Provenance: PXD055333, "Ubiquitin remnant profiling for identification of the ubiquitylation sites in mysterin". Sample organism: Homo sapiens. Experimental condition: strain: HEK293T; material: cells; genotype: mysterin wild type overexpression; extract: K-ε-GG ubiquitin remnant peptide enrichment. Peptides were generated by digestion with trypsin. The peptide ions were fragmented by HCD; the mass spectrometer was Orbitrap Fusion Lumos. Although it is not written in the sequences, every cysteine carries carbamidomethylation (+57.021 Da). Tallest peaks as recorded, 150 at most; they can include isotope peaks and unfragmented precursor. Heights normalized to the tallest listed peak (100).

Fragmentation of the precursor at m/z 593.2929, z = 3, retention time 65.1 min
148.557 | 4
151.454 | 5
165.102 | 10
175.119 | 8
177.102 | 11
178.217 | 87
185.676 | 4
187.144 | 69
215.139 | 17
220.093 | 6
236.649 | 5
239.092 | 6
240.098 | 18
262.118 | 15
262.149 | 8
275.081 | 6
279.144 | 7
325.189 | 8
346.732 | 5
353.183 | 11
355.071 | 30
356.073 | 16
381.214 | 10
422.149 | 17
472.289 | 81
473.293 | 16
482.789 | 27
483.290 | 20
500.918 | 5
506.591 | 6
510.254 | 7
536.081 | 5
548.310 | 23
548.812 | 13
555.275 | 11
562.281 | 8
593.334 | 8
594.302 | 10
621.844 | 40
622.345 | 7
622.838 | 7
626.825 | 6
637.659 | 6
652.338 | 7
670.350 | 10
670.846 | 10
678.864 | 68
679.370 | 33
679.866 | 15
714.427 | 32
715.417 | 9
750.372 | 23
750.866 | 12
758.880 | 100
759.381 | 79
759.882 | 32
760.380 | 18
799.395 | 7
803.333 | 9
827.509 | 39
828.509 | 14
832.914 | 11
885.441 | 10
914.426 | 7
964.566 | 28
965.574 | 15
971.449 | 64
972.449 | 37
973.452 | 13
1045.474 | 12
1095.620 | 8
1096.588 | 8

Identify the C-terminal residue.
Arginine [R].

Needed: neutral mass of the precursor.
In daltons, 1776.857, from (m/z − 1.00728) × 3.

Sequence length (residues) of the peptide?
14 residues in total.

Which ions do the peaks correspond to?
y11²⁺ at 758.88, y4 at 472.29, y11²⁺ isotope at 759.38, y10²⁺ at 678.86, y9²⁺ at 621.84, y6 at 827.51, y10²⁺ isotope at 679.37, y5 at 714.43, y11²⁺ 2nd isotope at 759.88, y7 at 964.57, y7²⁺ at 482.79, y11-NH3²⁺ at 750.37, y8²⁺ at 548.31, y7²⁺ isotope at 483.29, y11²⁺ 3rd isotope at 760.38, b4 at 422.15, y4 isotope at 473.29, y7 isotope at 965.57, y10²⁺ 2nd isotope at 679.87, b3 at 262.12, y6 isotope at 828.51, y8²⁺ isotope at 548.81, y12³⁺ at 555.28, y10-NH3²⁺ isotope at 670.85, y10-NH3²⁺ at 670.35, y8 at 1095.62, y2 at 262.15, y1 at 175.12, y9²⁺ isotope at 622.35, int. CN at 275.08, y4²⁺ at 236.65

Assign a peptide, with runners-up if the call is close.
GGFCNFMHLK[GG]PISR
Posterior probability: 99%
Runners-up: none close